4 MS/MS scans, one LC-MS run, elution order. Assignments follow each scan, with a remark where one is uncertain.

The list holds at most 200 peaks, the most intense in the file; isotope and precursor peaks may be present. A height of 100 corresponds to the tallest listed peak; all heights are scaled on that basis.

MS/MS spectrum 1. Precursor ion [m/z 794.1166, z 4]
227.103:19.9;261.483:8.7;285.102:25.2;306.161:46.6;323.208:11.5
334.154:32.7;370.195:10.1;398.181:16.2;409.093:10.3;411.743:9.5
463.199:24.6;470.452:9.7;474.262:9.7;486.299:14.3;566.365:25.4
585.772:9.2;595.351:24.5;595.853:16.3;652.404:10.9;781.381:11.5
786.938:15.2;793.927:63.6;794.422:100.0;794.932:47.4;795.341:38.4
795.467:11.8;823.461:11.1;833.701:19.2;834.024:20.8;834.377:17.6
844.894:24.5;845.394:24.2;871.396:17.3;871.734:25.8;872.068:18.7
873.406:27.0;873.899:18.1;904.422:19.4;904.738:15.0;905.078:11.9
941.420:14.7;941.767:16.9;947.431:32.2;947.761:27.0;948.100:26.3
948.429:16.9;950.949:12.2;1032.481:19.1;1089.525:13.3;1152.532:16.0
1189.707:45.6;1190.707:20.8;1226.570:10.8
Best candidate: FWEVISDEHGIDPTGTYHGDSDLQLE[+57.0215]R, 25%
Observed mass: 3172.437 Da
Peak annotations: 474.262 y3, 1032.481 y8, 1089.525 y9, 1226.570 y10, 873.406 y15^2, 833.701 y22^3, 871.396 y23^3, 904.422 y24^3, 947.431 y25^3, 334.154 b2, 463.199 b3, 306.161 a2, 871.734 y23^3 isotope, 872.068 y23^3 2nd isotope, 947.761 y25^3 isotope, 948.100 y25^3 2nd isotope, 948.429 y25^3 3rd isotope

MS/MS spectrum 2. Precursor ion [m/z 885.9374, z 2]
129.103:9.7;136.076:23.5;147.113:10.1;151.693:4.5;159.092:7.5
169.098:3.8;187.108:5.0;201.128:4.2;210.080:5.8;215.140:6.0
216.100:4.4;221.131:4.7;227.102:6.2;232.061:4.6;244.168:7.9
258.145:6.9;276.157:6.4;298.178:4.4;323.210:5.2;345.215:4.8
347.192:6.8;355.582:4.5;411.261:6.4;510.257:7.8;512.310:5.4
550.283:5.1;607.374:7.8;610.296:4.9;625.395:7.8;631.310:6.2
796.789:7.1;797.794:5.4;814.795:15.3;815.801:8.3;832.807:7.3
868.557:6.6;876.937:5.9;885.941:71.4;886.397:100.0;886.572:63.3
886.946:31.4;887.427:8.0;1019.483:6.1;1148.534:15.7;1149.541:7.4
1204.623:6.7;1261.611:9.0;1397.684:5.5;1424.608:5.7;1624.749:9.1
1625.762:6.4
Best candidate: [+42.0106]-RFGFPEGSVELYAEK, 45%
Observed mass: 1769.860 Da
Peak annotations: 147.113 y1, 276.157 y2, 347.192 y3, 510.257 y4, 550.283 b4, 1019.483 b9, 1148.534 b10, 1261.611 b11, 631.310 b11^2, 1624.749 b14, 129.103 y1-18, 258.145 y2-18, 876.937 p-18^2, 885.941 p^2, 136.076 immonium Y, 1149.541 b10 isotope, 1625.762 b14 isotope

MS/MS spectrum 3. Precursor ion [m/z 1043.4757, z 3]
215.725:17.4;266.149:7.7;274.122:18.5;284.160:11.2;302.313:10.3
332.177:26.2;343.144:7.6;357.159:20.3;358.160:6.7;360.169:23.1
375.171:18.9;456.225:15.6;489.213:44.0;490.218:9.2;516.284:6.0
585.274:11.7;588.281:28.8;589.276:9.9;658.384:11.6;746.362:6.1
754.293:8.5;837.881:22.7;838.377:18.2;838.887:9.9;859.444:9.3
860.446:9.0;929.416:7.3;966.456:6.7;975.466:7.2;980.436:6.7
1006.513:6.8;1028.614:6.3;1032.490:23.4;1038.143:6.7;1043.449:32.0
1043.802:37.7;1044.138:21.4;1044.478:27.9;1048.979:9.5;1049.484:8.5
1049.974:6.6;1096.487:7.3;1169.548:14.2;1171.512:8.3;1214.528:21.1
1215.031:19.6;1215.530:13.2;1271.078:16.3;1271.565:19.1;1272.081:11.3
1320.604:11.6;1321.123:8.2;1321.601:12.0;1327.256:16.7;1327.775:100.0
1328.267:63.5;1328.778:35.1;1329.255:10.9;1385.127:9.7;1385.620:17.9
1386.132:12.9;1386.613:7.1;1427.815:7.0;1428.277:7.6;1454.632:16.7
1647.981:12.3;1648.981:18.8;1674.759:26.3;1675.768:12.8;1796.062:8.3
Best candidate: [+26.0157]-FWEVISDEHGIDPTGSYHGDSDLQLER, 35%
Observed mass: 3127.405 Da
Peak annotations: 658.384 y5, 975.466 y8, 1032.490 y9, 1169.548 y10, 1674.759 y15, 837.881 y15^2, 1214.528 y22^2, 1271.078 y23^2, 1320.604 y24^2, 1385.127 y25^2, 360.169 b2, 489.213 b3, 588.281 b4, 585.274 b9^2, 1454.632 b12, 980.436 b17^2, 1048.979 b18^2, 1321.601 b11-18, 332.177 a2, 490.218 b3 isotope, 838.377 y15^2 isotope, 1049.484 b18^2 isotope, 1215.031 y22^2 isotope, 1215.530 y22^2 2nd isotope, 1385.620 y25^2 isotope, 1386.132 y25^2 2nd isotope, 1675.768 y15 isotope

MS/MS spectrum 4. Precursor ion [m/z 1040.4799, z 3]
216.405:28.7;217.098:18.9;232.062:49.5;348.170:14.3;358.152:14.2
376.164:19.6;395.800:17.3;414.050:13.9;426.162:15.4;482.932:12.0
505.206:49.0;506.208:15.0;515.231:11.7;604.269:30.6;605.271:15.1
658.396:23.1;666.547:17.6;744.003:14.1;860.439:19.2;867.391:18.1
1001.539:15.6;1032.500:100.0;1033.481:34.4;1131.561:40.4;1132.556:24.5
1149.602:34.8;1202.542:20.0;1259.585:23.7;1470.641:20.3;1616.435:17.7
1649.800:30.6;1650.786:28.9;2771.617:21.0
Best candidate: [+42.0106]-FWEVISDEHGIDPSGNYVGDSDLQLER, 35%
Observed mass: 3118.418 Da
Peak annotations: 658.396 y5, 860.439 y7, 1032.500 y9, 1131.561 y10, 1649.800 y15, 376.164 b2, 505.206 b3, 604.269 b4, 1470.641 b12, 358.152 b2-18, 348.170 a2, 506.208 b3 isotope, 605.271 b4 isotope, 1132.556 y10 isotope

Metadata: organism=Mus musculus. Digestion: trypsin. The peptide ions were fragmented by HCD; the mass spectrometer was Q Exactive HF.